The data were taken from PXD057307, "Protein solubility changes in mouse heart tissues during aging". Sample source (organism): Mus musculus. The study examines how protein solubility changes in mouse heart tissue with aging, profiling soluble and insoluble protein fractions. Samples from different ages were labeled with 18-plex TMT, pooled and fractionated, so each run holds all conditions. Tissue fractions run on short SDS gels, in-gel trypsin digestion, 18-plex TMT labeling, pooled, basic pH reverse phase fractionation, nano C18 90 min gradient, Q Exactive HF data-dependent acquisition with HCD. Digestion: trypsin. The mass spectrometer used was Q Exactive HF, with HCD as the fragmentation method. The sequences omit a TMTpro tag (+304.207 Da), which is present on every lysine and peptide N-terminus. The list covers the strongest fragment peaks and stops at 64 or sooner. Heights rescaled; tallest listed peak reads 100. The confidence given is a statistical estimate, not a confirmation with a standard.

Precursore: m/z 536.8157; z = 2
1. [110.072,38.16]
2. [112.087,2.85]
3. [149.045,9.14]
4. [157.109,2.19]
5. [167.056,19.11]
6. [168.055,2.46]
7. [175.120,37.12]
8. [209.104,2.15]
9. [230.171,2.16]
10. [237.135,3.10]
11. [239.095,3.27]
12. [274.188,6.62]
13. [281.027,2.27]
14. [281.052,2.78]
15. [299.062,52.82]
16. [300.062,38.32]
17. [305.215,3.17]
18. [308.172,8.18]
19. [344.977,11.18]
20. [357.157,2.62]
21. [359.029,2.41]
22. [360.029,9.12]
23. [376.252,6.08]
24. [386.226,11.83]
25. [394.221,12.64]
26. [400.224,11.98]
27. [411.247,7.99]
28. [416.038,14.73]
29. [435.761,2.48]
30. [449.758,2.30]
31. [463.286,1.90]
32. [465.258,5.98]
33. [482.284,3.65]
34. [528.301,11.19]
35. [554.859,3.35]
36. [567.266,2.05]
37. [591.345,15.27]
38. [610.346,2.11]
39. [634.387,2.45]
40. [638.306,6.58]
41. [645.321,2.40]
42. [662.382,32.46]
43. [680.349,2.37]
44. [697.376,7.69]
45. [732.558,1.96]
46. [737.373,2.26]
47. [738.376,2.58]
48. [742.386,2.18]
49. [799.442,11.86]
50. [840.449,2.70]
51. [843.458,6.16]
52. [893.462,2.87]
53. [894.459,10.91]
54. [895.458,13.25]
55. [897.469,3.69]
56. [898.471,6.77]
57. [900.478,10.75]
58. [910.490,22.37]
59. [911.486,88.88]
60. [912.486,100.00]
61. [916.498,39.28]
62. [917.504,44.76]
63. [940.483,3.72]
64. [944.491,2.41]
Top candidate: ASQAHVR
Estimated confidence: near certain, 99%
Other possibilities: -
Calculated monoisotopic mass: 1071.6110 Da | Explained intensity: 29% | Cleavages seen: 6 of 6 | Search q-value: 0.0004 | Taxon: Mus musculus | Precursor neutral mass: 1071.617 Da
Peak labels: 175.120 = y1, 274.188 = y2, 411.247 = y3, 482.284 = y4, 610.346 = y5, 697.376 = y6, 376.252 = b1, 463.286 = b2, 591.345 = b3, 662.382 = b4, 799.442 = b5, 400.224 = b5^2+, 449.758 = b6^2+, 157.109 = y1-H2O, 394.221 = y3-NH3, 465.258 = y4-NH3, 680.349 = y6-NH3, 634.387 = a4, 528.301 = precursor-NH3^2+, 308.172 = internal-AHV, 110.072 = imm H, 112.087 = imm R-NH3, 305.215 = intact tag